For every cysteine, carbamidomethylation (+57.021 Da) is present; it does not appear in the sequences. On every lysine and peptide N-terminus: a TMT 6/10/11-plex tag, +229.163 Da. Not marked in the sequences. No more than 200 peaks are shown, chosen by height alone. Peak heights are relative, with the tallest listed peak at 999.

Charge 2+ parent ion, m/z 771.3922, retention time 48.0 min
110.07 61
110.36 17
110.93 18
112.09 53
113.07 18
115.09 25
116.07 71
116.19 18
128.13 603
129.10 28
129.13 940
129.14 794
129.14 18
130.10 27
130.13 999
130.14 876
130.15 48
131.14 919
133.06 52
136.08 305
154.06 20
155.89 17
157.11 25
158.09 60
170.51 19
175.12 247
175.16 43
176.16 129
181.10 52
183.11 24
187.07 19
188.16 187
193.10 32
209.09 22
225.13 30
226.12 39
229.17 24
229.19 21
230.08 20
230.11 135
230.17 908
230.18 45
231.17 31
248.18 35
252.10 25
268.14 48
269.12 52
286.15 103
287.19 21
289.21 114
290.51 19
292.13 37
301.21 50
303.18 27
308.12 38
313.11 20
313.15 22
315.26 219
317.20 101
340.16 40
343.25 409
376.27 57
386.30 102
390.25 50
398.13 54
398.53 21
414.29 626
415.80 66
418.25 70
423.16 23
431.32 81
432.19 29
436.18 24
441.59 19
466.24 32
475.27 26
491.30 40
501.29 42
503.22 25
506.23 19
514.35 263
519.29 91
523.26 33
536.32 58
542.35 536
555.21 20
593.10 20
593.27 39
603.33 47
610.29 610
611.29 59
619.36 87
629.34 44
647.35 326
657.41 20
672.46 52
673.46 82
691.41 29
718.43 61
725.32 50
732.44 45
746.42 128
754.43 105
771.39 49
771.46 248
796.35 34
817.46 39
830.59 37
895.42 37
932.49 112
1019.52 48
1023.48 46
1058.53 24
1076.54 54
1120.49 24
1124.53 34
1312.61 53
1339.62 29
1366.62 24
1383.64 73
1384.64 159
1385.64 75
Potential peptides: {"STTQVADSGYQR": "firm"}
Explained intensity: 64%
Cleavages seen: 11 of 11
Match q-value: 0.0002
Source protein: Exocyst complex component 4 (EXOC4, Q96A65)
Position in protein: 314-325
Protein's organism: Homo sapiens
Observed mass: 1540.770 Da
Order taken from the database: none
Assignments:
tag reporter 130.13
tag reporter 129.13
tag reporter 131.14
whole tag 230.17
tag reporter 130.14
tag reporter 129.14
y5 610.29
tag reporter 128.13
b4 647.35
imm Y 136.08
y1 175.12
b5 746.42
a1 289.21
b7 932.49
y2-NH3 286.15
b1 317.20
b3 519.29
a4 619.36
b2 418.25
a5 718.43
y1-NH3 158.09
y5 iso1 611.29
b9 1076.54
imm R-NH3 112.09
a2 390.25
y6 725.32
precursor++ 771.39
tag reporter 130.15
b8 1019.52
y9 1023.48
b4-H2O 629.34
b3-H2O 501.29
a3 491.30
y5-NH3 593.27
b6 817.46
int. SGY 308.12
y8 895.42
y10 1124.53
y7 796.35
y4 523.26
y3 466.24
whole tag iso1 231.17
y2 303.18
y1-H2O 157.11
int. SGYQ 436.18
b9-H2O 1058.53
y4-NH3 506.23
tag reporter 129.14

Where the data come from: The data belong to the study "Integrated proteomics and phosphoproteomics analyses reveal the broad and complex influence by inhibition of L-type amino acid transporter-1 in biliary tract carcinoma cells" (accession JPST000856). The analysed material came from Homo sapiens. Experimental condition: strain: KKU-100; material: biliary tract cancer cells; extract: whole proteome. Protein cleavage by trypsin. Instrument for these spectra: Q Exactive.